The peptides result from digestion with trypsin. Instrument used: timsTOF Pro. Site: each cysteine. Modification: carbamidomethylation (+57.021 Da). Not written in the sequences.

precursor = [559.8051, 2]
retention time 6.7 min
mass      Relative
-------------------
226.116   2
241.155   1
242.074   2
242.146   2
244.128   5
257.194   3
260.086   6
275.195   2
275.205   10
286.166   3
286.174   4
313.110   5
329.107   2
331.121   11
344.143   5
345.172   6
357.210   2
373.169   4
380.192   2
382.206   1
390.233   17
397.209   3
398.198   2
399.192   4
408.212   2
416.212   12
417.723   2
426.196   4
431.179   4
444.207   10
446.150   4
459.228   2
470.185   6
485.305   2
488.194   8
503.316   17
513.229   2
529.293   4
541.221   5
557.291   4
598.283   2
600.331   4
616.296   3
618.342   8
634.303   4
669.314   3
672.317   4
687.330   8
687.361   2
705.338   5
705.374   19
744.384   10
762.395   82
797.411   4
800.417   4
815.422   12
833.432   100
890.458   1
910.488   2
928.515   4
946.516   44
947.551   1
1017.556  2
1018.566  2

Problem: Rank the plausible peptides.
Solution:
1) TALAGSDIDKK, very strong, 99%

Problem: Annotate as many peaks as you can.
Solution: y8 833.43 | y7 762.40 | y9 946.52 | y6 705.37 | y4 503.32 | y3 390.23 | y8-H2O 815.42 | internal-AGSD 331.12 | y7-H2O 744.38 | y2 275.21 | y5 618.34 | internal-GSD 260.09 | internal-DK 244.13 | internal-DID 344.14 | y5-H2O 600.33 | b3 286.17 | internal-GSDI 373.17 | internal-SDID 431.18 | y2-H2O 257.19 | b7 616.30 | y4-H2O 485.31 | internal-GSD-H2O 242.07 | y8-H2O 2+ 408.21 | y10 iso1 1018.57 | b7-H2O 598.28 | y10 1017.56 | y6-H2O 687.36 | b4 357.21